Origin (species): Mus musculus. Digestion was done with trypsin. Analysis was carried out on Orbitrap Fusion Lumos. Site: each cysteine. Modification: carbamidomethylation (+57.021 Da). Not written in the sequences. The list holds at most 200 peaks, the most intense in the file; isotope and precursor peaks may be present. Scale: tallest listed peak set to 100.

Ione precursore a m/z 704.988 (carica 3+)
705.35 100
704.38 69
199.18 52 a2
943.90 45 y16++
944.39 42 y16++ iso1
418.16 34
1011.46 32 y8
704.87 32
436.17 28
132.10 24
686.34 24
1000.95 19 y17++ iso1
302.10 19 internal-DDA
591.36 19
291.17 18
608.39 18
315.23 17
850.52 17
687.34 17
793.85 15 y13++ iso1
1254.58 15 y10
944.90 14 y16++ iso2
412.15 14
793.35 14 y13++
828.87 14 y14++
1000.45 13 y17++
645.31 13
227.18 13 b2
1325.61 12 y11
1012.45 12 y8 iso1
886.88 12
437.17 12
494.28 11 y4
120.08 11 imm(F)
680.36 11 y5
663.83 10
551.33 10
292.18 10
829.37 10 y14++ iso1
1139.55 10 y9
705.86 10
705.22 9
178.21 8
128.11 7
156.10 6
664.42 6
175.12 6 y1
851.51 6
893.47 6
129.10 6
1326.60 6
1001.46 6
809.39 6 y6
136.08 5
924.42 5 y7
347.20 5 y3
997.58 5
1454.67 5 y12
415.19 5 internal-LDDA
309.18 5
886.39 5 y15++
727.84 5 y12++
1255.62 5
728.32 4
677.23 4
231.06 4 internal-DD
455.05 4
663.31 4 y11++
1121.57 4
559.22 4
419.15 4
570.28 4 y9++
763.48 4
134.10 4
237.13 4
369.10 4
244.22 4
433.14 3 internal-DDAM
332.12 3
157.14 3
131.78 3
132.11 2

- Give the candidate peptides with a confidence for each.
  LLDDAMEADKSDEWFATR, probability 99%

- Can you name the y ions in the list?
  y1, y3, y4, y5, y6, y7, y8, y9, y10, y11, y12, y13, y14, y15, y16 and y17.